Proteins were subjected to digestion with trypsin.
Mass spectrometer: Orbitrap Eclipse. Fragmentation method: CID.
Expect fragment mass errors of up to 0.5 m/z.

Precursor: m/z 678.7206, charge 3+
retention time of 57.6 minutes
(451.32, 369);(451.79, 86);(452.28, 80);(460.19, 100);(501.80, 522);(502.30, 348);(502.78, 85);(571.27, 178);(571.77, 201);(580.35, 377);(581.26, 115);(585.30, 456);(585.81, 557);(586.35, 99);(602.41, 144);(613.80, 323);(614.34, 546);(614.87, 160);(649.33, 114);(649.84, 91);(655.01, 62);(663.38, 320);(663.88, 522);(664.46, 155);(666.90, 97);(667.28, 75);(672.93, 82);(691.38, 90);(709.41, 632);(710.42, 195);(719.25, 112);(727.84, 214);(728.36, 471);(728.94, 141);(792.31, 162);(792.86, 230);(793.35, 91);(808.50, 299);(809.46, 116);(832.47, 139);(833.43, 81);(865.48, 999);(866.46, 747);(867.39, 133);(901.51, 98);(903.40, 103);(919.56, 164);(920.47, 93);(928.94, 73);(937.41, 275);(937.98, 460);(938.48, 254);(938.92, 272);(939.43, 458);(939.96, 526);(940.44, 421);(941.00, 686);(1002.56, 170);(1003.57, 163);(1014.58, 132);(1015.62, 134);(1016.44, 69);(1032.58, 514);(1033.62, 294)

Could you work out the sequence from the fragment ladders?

The precursor has m/z 678.7206 and charge 3+, which gives a neutral mass of 2033.140 Da.

Series: y; read from: C-terminus; start: water plus a proton (19.018):
y1 451.32: +432.30 = K(+304.21)
y2 580.35: +129.03 = E
y3 709.41: +129.06 = E
y4 808.50: +99.09 = V
y5 865.48: +56.98 = G
y6 1002.56: +137.08 = H
Whole peptide (MH+) minus the last y ion: 1031.59 = a gap, left open

The b series is read from the N-terminus and starts from a proton (1.007):
b(n) 832.47: +831.46 = a gap, left open
b(n) 919.56: +87.09 = S
b(n) 1032.58: +113.02 = L/I

That gives [831.46]SLHGVEEK(+304.21); these steps do not settle the rest. L stands for leucine or isoleucine, which have the same mass.

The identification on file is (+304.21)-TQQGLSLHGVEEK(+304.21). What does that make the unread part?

(+304.21)-TQQGL weighs 831.478, for the gap of 831.46.
Whole peptide: calculated 2033.140 Da, measured 2033.140.

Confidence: 99%
Peak identities: 451.32 y1+; 460.19 b6++; 501.80 y6++; 580.35 y2+; 581.26 y2+ isotope; 585.81 b8++; 614.34 b9++; 663.38 b10++; 672.93 parent-H2O+++; 691.38 y3-H2O+ or a4+; 709.41 y3+; 710.42 y3+ isotope; 728.36 b11++; 808.50 y4+; 809.46 y4+ isotope; 832.47 b5+; 833.43 b5+ isotope; 865.48 y5+; 901.51 b6-H2O+; 919.56 b6+; 920.47 b6+ isotope; 1002.56 y6+; 1014.58 b7-H2O+; 1032.58 b7+; 1033.62 b7+ isotope